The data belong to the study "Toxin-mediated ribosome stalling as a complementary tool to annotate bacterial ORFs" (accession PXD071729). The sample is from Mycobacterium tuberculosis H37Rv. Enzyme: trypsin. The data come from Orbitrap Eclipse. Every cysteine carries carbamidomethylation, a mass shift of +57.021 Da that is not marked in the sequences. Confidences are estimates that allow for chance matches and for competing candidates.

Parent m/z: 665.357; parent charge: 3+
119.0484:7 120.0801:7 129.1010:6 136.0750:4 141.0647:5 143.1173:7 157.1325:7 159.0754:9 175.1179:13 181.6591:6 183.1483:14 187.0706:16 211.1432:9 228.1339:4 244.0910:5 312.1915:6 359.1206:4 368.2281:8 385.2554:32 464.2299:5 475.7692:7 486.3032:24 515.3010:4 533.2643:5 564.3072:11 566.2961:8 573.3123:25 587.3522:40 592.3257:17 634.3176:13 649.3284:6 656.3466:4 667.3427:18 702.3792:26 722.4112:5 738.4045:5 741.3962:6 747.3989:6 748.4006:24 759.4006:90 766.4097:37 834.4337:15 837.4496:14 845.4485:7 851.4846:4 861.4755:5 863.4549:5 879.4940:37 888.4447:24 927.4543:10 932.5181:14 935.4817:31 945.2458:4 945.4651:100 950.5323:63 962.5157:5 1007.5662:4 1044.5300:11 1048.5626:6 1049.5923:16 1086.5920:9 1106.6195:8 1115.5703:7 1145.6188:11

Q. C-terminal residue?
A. R, arginine.

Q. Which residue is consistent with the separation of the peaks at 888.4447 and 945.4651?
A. For a gap of 57.0204, the match is glycine (G), with residue mass 57.0215.

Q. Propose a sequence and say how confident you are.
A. {"LDTVHTVIAVGEGDTTPLR": "confident"}

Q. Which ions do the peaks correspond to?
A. internal GE-CO at 159.0754; y1 at 175.1179; internal PL-CO at 183.1483; internal GE at 187.0706; internal PL at 211.1432; internal AVG at 228.1339; internal GEG at 244.0910; internal TPL at 312.1915; internal GEGD at 359.1206; y3-NH3 at 368.2281; y3 at 385.2554; y9-H2O(2+) at 464.2299; b9(2+) at 475.7692; y4 at 486.3032; b5 at 566.2961; y5 at 587.3522; b6-H2O at 649.3284; b6 at 667.3427; y6 at 702.3792; y7-H2O at 741.3962; b7-H2O at 748.4006; y7 at 759.4006; b7 at 766.4097; b8-H2O at 861.4755; b8 at 879.4940; y8 at 888.4447; y9-H2O at 927.4543; b9-H2O at 932.5181; y9 at 945.4651; b9 at 950.5323; y10 at 1044.5300; b10 at 1049.5923; b11 at 1106.6195; y11 at 1115.5703